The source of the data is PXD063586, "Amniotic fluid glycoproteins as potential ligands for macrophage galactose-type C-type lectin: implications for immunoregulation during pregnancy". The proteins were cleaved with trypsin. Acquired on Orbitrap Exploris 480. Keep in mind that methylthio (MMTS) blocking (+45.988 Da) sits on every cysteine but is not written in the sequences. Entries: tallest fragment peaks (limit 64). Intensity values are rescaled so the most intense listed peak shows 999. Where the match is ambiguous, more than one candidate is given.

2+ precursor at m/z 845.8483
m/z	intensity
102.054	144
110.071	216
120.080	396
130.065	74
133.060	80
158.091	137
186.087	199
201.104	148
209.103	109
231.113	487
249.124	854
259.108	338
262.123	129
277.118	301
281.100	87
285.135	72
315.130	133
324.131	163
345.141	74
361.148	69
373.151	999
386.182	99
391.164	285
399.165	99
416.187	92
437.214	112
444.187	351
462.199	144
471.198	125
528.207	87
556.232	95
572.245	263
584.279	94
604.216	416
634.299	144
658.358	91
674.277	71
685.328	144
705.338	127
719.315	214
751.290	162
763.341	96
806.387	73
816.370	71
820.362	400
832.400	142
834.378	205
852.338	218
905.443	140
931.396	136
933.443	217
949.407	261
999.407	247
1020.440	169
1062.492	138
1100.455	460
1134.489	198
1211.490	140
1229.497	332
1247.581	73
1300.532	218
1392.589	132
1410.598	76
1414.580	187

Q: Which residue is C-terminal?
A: C, cysteine.

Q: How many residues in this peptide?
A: The peptide is 14 residues long.

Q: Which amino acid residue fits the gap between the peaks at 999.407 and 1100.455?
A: The spacing comes out at 101.048. That corresponds to threonine (T), residue mass 101.048.

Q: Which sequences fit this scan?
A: EFNAETFTFHADIC [almost certain]

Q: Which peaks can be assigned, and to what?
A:
* 102.054 = a1
* 110.071 = imm(H)
* 120.080 = imm(F)
* 158.091 = int(NA-CO)
* 186.087 = int(NA)
* 209.103 = int(HA)
* 249.124 = a2
* 259.108 = b2-H2O
* 277.118 = b2
* 281.100 = y2
* 285.135 = int(FH)
* 315.130 = int(NAE)
* 324.131 = int(HAD)
* 373.151 = b3-H2O
* 386.182 = int(TFH)
* 391.164 = b3
* 437.214 = int(HADI)
* 444.187 = b4-H2O
* 462.199 = b4
* 471.198 = int(FHAD)
* 604.216 = y5
* 674.277 = b6-H2O
* 751.290 = y6
* 852.338 = y7
* 999.407 = y8
* 1100.455 = y9
* 1211.490 = y10-H2O
* 1229.497 = y10
* 1300.532 = y11
* 1392.589 = b12-H2O
* 1410.598 = b12
* 1414.580 = y12

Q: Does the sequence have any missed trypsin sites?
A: No missed sites.

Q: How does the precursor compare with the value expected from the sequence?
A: Using the theoretical m/z of 845.8474, one obtains an error of +1.0 ppm.

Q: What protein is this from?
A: Albumin (ALB, P02768), residues 525 to 538.